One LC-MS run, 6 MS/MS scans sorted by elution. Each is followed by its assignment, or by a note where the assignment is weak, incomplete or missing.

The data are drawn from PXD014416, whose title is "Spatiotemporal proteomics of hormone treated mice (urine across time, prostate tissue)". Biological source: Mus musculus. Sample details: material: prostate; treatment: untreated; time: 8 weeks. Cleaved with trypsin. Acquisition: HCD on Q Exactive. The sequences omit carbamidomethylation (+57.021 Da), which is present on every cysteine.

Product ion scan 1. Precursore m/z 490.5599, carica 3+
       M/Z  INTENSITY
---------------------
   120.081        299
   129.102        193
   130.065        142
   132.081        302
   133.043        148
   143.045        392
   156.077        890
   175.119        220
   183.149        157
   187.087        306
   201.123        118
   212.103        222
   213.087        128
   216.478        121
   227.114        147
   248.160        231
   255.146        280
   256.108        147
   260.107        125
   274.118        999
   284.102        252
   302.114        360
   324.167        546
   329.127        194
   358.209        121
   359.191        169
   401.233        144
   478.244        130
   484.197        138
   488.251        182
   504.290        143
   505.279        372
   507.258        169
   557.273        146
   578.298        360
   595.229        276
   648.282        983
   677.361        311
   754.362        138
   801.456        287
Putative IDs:
1. KPDFCPLQCPAH | firm
Fragment assignments:
  156.077 y1
  227.114 y2
  324.167 y3
  484.197 y4
  488.251 b4
  648.282 b5
  595.229 y5-NH3
  329.127 internal CPA
  120.081 Imm-F
  133.043 Imm-C(cam)

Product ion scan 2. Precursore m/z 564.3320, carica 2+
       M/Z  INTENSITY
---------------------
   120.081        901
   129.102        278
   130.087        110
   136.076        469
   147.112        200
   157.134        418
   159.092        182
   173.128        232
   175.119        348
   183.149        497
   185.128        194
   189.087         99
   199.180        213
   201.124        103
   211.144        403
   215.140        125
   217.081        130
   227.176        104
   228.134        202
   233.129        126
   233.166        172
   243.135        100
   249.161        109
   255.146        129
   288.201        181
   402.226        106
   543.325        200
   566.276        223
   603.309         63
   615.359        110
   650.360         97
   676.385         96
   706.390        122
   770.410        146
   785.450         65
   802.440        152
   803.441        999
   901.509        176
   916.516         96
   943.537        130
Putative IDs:
1. LPIPYGTLPR via the M+1 peak | good
Fragment assignments:
  175.119 y1
  543.325 y5
  706.390 y6
  803.441 y7
  402.226 y7^2+
  211.144 b2
  255.146 y2-NH3
  183.149 a2
  136.076 Imm-Y

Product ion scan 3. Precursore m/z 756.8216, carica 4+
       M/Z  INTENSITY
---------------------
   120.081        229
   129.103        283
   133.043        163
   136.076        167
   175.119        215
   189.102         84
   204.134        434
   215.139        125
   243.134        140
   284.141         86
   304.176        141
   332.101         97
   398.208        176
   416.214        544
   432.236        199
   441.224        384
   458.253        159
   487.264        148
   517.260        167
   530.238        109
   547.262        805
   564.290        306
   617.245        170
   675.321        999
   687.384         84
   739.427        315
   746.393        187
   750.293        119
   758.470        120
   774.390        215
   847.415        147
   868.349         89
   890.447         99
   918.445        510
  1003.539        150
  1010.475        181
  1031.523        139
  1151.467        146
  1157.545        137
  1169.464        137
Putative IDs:
1. RFQDQVSGLCGNYNGDPADDFLTPDGK plus a calcium ion in place of two protons (+37.947 Da), site not determined | tentative
Fragment assignments:
  204.134 y2
  416.214 y4
  517.260 y5
  750.293 y14^2+
  304.176 b2
  432.236 b3
  547.262 b4
  675.321 b5
  774.390 b6
  918.445 b8
  1031.523 b9
  129.103 y1-H2O
  398.208 y4-H2O
  530.238 b4-NH3
  746.393 a6
  890.447 a8
  215.139 internal LT
  332.101 internal CGN
  120.081 Imm-F
  133.043 Imm-C(cam)
  136.076 Imm-Y

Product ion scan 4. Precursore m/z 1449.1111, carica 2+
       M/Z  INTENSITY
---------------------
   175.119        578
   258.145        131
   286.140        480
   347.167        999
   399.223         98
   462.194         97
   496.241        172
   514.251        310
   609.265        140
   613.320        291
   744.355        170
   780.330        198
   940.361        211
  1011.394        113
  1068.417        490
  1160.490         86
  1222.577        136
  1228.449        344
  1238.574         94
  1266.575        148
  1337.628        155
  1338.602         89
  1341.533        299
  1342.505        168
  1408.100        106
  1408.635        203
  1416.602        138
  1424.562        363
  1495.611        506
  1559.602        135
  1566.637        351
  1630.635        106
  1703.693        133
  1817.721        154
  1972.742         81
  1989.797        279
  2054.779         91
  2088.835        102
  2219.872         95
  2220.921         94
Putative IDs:
1. DGLLDVMVGDNHAAM[Oxidation]LCGACGNFDGDR via the M+1 peak | firm
Fragment assignments:
  175.119 y1
  347.167 y3
  462.194 y4
  609.265 y5
  780.330 y7
  940.361 y8
  1011.394 y9
  1068.417 y10
  1228.449 y11
  1341.533 y12
  1559.602 y14
  1630.635 y15
  286.140 b3
  399.223 b4
  514.251 b5
  613.320 b6
  744.355 b7
  1266.575 b12
  1337.628 b13
  1408.635 b14
  1424.562 y13-CH4SO
  1495.611 y14-CH4SO
  1566.637 y15-CH4SO
  1703.693 y16-CH4SO
  1989.797 y19-CH4SO
  496.241 b5-H2O
  258.145 a3
  1416.602 p-CH4SO^2+

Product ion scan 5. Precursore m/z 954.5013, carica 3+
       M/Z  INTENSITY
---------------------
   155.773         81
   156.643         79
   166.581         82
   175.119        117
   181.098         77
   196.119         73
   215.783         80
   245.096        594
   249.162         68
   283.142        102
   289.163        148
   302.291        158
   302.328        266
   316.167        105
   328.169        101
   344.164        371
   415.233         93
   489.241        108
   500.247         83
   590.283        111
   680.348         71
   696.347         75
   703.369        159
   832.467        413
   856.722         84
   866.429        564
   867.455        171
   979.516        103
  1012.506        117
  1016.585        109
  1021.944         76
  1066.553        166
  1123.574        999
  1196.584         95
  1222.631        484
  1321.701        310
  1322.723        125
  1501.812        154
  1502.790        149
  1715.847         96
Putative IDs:
1. GPQVTVDSEVVALPM[Oxidation]VVGSIYITAENR via the M+1 peak | fair
2. GPQVTVDSEVVALP[Oxidation]MVVGSIYITAENR via the M+1 peak | speculative
Localization is not certain.
Fragment assignments (first sequence):
  175.119 y1
  289.163 y2
  489.241 y4
  590.283 y5
  703.369 y6
  866.429 y7
  979.516 y8
  1066.553 y9
  1123.574 y10
  1222.631 y11
  1321.701 y12
  283.142 b3
  1012.506 b10
  245.096 internal PM[Oxidation]
  344.164 internal PM[Oxidation]V

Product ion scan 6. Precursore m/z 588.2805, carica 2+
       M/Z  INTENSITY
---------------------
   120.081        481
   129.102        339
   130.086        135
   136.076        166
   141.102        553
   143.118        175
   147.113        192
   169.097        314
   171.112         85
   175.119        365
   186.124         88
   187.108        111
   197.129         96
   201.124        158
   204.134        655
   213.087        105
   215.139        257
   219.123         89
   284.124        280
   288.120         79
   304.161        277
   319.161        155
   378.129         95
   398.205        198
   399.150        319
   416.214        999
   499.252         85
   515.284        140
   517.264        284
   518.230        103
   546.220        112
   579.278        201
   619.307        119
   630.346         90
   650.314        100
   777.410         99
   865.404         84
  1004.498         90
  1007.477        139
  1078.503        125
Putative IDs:
1. PADDFLTPDGK | firm
Fragment assignments:
  147.113 y1
  204.134 y2
  319.161 y3
  416.214 y4
  517.264 y5
  630.346 y6
  777.410 y7
  1007.477 y9
  1078.503 y10
  169.097 b2
  284.124 b3
  399.150 b4
  546.220 b5
  129.102 y1-H2O
  130.086 y1-NH3
  186.124 y2-H2O
  187.108 y2-NH3
  398.205 y4-H2O
  499.252 y5-H2O
  141.102 a2
  579.278 p-H2O^2+
  197.129 internal LT-H2O
  213.087 internal PD
  215.139 internal LT
  378.129 internal DDF
  120.081 Imm-F